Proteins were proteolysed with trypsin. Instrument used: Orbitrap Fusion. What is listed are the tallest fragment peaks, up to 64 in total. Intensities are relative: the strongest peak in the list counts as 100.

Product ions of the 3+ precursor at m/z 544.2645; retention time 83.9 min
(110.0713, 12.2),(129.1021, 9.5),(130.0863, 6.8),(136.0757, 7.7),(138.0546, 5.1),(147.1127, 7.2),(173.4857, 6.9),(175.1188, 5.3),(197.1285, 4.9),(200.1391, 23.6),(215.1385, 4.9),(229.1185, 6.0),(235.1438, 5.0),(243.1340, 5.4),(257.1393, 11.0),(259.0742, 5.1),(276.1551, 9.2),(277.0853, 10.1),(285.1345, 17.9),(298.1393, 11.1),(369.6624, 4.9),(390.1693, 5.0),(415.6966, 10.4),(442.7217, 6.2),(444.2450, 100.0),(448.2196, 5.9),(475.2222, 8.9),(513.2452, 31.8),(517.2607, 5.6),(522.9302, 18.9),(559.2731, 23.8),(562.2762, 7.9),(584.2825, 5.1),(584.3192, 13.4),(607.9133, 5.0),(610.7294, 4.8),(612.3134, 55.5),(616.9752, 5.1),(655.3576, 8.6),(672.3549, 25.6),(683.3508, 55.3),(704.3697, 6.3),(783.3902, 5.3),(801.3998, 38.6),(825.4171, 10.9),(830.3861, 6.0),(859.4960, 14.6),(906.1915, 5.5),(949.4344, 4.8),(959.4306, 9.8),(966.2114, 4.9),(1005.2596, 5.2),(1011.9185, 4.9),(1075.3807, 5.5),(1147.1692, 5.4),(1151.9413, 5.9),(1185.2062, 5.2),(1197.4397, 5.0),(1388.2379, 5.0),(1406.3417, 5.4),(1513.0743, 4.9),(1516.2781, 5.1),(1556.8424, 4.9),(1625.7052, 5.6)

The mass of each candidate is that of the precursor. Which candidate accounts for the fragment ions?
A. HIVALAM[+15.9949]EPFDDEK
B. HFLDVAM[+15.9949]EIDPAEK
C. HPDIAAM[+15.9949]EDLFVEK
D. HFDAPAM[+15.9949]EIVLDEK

HFLDVAM[+15.9949]EIDPAEK, choice B.

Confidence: high, 99%
Annotation:
  110.0713 imm. H
  129.1021 y1-H2O
  130.0863 y1-NH3
  147.1127 y1
  215.1385 int. EI-CO
  229.1185 int. LD
  243.1340 int. EI
  257.1393 a2
  259.0742 int. M[+15.9949]E-H2O
  276.1551 y2
  277.0853 int. M[+15.9949]E
  285.1345 b2
  298.1393 int. PAE
  390.1693 int. M[+15.9949]EI
  415.6966 b7^2
  444.2450 y4
  513.2452 b4
  522.9302 prec-CH4SO^3
  559.2731 y5
  584.3192 a5
  612.3134 b5
  655.3576 a6
  672.3549 y6
  683.3508 b6
  783.3902 y7-H2O
  801.3998 y7
  830.3861 b7
  959.4306 b8